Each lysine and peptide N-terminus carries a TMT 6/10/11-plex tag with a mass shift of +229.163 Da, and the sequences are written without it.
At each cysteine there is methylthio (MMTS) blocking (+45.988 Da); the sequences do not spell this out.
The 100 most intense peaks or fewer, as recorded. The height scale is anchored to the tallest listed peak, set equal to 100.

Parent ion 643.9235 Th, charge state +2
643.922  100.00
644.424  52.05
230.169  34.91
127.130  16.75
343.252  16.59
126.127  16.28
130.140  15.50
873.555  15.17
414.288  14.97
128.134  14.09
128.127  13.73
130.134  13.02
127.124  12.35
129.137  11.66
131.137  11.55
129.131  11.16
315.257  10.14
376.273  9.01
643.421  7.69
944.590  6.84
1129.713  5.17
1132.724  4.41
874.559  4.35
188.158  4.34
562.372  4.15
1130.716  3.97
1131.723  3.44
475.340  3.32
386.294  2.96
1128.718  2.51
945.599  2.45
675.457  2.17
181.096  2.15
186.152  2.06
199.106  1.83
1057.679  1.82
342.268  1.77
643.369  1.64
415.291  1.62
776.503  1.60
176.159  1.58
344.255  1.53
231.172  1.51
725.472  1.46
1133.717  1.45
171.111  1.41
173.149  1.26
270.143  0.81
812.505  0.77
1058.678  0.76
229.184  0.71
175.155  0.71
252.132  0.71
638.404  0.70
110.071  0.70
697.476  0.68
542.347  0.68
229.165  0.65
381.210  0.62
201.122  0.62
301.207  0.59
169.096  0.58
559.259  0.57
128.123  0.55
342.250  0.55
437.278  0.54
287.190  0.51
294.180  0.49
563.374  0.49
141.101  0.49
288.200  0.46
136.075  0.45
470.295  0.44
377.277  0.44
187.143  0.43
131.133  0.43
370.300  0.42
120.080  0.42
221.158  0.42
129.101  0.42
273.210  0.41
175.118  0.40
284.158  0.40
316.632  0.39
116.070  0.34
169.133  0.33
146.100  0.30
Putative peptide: LAPTLSVK, 0.99
Mods: only the fixed ones
Elemental formula: C54[13C]8H109N11[15N]2O15
Precursor mass error: -3.9 ppm
Matched intensity: 88%
Source protein: Transaldolase (Taldo1, Q9EQS0)
Measured neutral mass: 1285.832 Da
Stretches of unproven order: none
Interpreted peaks: 643.922 (prec++) | 644.424 (prec++ isotope) | 230.169 (intact tag) | 127.130 (reporter ion) | 343.252 (b1) | 126.127 (reporter ion) | 130.140 (reporter ion) | 873.555 (y6) | 414.288 (b2) | 128.134 (reporter ion) | 128.127 (reporter ion) | 130.134 (reporter ion) | 127.124 (reporter ion) | 129.137 (reporter ion) | 131.137 (reporter ion) | 129.131 (reporter ion) | 315.257 (a1) | 376.273 (y1) | 944.590 (y7) | 874.559 (y6 isotope) | 562.372 (y3) | 475.340 (y2) | 386.294 (a2) | 945.599 (y7 isotope) | 675.457 (y4) | 181.096 (int PT-H2O) | 199.106 (int PT) | 415.291 (b2 isotope) | 776.503 (y5) | 344.255 (b1 isotope) | 231.172 (intact tag isotope) | 725.472 (b5) | 171.111 (int PT-CO) | 270.143 (int APT) | 812.505 (b6) | 252.132 (int APT-H2O) | 697.476 (a5) | 201.122 (int LS) | 169.096 (int AP) | 128.123 (reporter ion) | 437.278 (y6++) | 563.374 (y3 isotope) | 141.101 (int AP-CO) | 377.277 (y1 isotope) | 131.133 (reporter ion)

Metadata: Organisms in this study: Mus musculus and Rattus norvegicus. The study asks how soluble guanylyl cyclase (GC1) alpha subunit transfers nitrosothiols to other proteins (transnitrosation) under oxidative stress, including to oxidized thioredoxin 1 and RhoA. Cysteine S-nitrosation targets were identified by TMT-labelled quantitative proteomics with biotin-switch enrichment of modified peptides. Cleaved with trypsin. Instrument of acquisition: Q Exactive HF.